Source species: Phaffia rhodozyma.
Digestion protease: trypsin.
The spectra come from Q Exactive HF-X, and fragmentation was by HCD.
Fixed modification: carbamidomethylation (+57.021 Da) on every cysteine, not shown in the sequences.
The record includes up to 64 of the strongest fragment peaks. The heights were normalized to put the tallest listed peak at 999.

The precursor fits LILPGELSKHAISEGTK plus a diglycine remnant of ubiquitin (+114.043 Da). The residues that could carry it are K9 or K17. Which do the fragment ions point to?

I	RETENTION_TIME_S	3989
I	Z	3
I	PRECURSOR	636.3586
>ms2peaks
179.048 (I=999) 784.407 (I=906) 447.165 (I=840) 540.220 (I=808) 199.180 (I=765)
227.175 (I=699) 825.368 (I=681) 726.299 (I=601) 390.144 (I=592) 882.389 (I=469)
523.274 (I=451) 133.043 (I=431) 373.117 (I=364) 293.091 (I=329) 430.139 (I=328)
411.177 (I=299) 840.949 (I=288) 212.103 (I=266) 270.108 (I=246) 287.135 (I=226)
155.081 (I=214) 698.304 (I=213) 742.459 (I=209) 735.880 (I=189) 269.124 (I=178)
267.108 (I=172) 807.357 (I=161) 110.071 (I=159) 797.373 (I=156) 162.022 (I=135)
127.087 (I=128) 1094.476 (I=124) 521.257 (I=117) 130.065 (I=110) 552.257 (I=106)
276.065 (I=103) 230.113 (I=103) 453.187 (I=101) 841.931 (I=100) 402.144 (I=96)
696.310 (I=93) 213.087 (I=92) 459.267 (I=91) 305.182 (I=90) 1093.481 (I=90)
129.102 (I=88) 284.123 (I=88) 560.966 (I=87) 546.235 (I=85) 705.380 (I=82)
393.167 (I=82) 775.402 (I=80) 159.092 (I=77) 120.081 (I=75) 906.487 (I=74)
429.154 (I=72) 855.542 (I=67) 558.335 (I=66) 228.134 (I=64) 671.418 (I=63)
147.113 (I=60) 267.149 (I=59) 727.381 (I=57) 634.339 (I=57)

K9 fits y3 at 305.182, y5 at 521.257 and y7 at 705.380; the alternative, K17, fails to. It is on K9, making the peptide LILPGELSK[GG]HAISEGTK.

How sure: confident
Matched peaks: 110.071 [H immonium] | 129.102 [y1-H2O] | 147.113 [y1] | 199.180 [a2] | 227.175 [b2] | 284.123 [int. PGE] | 305.182 [y3] | 521.257 [y5] | 523.274 [y14 3+] | 560.966 [y15 3+] | 634.339 [y6] | 705.380 [y7] | 735.880 [y13 2+] | 775.402 [y14-H2O 2+] | 784.407 [y14 2+] | 840.949 [y15 2+]
Probable co-eluting peptide: SWHEWVGPNC/2 at m/z 636.27, with 179.048 [y1] | 293.091 [y2] | 390.144 [y3] | 411.177 [b3] | 447.165 [y4] | 540.220 [b4] | 546.235 [y5] | 726.299 [b5] | 825.368 [b6] | 882.389 [b7] | 1093.481 [b9]